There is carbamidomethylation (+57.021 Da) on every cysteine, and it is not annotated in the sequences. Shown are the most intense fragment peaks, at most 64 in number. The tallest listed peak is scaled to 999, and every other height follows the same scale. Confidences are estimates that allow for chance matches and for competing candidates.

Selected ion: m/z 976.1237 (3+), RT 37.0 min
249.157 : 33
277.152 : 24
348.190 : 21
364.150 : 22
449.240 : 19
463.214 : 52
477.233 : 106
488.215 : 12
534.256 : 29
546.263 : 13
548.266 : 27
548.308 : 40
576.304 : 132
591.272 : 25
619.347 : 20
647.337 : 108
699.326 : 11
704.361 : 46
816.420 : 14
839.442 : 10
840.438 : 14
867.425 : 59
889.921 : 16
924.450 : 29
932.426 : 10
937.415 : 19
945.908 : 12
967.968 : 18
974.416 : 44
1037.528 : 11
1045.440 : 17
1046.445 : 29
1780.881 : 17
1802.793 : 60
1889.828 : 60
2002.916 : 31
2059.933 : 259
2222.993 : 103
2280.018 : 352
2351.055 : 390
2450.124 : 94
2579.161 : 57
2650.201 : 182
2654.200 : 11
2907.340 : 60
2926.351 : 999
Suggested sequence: IYAEVAGYGLSGDAYHITAPSEDGEGGAR 99%
Error: +2.6 ppm; Intensity explained: 90%; Backbone bonds with an ion: 12 of 28; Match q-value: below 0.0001; Source protein: 3-oxoacyl-[acyl-carrier-protein] synthase 2 (CCNA_01750, A0A0H3CA77); Protein positions: 268-296; Residues the ladder does not order: I1-Y2, G12-A19, P20-D23, G24-R29
Matched peaks: precursor at 2926.351, y24 at 2351.055, y23 at 2280.018, y21 at 2059.933, y27 at 2650.201, b5 at 576.304, b6 at 647.337, b4 at 477.233, y22 at 2222.993, y25 at 2450.124, y18 at 1802.793, y19 at 1889.828, b8 at 867.425, y26 at 2579.161, b7 at 704.361, y10 at 974.416, a5 at 548.308, a2 at 249.157, y20 at 2002.916, b9 at 924.450, b2 at 277.152, internal YAE at 364.150, b3 at 348.190, a6 at 619.347, a4 at 449.240, b19-H2O++ at 967.968, y6 at 546.263, b10 at 1037.528

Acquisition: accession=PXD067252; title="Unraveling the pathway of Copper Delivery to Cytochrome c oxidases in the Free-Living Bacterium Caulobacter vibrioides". The material is from Caulobacter vibrioides NA1000. Conditions of this sample: strain: NA1000; material: whole cells. Protease: trypsin. Measured on timsTOF Pro.